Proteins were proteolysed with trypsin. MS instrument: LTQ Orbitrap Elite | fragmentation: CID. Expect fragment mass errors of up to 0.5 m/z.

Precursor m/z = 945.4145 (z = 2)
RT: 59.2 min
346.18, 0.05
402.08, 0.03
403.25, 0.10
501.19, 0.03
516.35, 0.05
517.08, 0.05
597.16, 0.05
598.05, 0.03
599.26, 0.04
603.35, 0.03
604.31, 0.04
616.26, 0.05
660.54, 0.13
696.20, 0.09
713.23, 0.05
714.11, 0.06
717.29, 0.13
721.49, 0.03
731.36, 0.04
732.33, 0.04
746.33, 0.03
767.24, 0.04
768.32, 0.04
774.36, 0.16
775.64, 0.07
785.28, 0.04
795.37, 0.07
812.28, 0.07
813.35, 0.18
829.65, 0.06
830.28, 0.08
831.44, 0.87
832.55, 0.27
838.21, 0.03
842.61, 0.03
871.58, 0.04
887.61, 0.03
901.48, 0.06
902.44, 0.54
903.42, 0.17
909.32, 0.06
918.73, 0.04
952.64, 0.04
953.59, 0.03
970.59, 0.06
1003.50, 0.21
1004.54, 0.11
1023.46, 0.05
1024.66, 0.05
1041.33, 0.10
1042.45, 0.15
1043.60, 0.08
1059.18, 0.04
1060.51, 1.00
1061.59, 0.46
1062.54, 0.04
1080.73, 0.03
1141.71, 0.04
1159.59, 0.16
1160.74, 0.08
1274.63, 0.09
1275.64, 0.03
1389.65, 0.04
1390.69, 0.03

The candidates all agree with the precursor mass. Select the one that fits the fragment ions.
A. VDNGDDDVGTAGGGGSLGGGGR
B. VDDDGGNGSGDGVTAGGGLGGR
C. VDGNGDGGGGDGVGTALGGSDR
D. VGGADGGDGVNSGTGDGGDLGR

A
Matches among the b and y ions: 21 for A, 5 for B, 4 for C and 5 for D.

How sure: 99%
Annotated peaks: 346.18 (y4), 403.25 (y5 +G), 516.35 (y6 +L), 603.35 (y7 +S), 660.54 (y8 +G), 717.29 (y9 +G), 774.36 (y10 +G), 831.44 (y11 +G), 902.44 (y12 +A), 1003.50 (y13 +T), 1060.51 (y14 +G), 1159.59 (y15 +V), 1274.63 (y16 +D), 1389.65 (y17 +D), 501.19 (b5), 616.26 (b6 +D), 731.36 (b7 +D), 830.28 (b8 +V), 599.26 (b6-NH3), 713.23 (b7-H2O), 812.28 (b8-H2O), 813.35 (b8-NH3), 1041.33 (b11-H2O), 1042.45 (b11-NH3), 832.55 (y11 iso1), 903.42 (y12 iso1), 1004.54 (y13 iso1), 1043.60 (b11-NH3 iso1), 1061.59 (y14 iso1), 1160.74 (y15 iso1), 1275.64 (y16 iso1), 1390.69 (y17 iso1)